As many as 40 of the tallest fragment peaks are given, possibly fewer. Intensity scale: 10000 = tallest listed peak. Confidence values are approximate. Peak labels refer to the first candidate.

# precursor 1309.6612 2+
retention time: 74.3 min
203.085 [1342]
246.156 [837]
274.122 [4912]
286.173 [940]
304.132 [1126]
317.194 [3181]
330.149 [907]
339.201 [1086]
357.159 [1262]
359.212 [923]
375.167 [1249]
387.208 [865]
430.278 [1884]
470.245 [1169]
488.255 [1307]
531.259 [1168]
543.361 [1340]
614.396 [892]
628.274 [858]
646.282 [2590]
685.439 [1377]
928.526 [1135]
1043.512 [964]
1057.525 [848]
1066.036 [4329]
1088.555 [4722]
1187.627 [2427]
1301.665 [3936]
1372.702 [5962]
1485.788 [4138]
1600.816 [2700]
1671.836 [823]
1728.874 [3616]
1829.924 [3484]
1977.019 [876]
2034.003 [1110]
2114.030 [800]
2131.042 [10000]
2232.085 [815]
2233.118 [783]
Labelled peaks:
* 203.085 = b2
* 246.156 = y2
* 274.122 = b3
* 317.194 = y3
* 359.212 = a4
* 387.208 = b4
* 430.278 = y4
* 470.245 = b5-18
* 488.255 = b5
* 531.259 = internal PGFTGA
* 543.361 = y5
* 614.396 = y6
* 685.439 = y7
* 928.526 = y9
* 1057.525 = y21-17^2+
* 1066.036 = y21^2+
* 1088.555 = y10
* 1187.627 = y11
* 1301.665 = y12
* 1372.702 = y13
* 1485.788 = y14
* 1600.816 = y15
* 1671.836 = y16
* 1728.874 = y17
* 1829.924 = y18
* 2034.003 = y20
* 2114.030 = y21-17
* 2131.042 = y21
* 2232.085 = y22
Call: MAALTPGFTGADIANVC[Carbamidomethyl]NEAALIAAR, confident, 99%
Formula: C112H184N32O36S2; Monoisotopic mass: 2617.2992 Da; Intensity explained: 85%; Bond coverage: 21 of 25; Measured neutral mass: 2617.308 Da; Stretches of unproven order: M1-A2, G7-F8, N18-E19, A25-R26

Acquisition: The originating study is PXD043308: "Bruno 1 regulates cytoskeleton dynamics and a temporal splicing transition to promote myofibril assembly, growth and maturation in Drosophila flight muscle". Species of origin: Drosophila melanogaster. Digestion: trypsin. Instrument and fragmentation method: Q Exactive HF, HCD.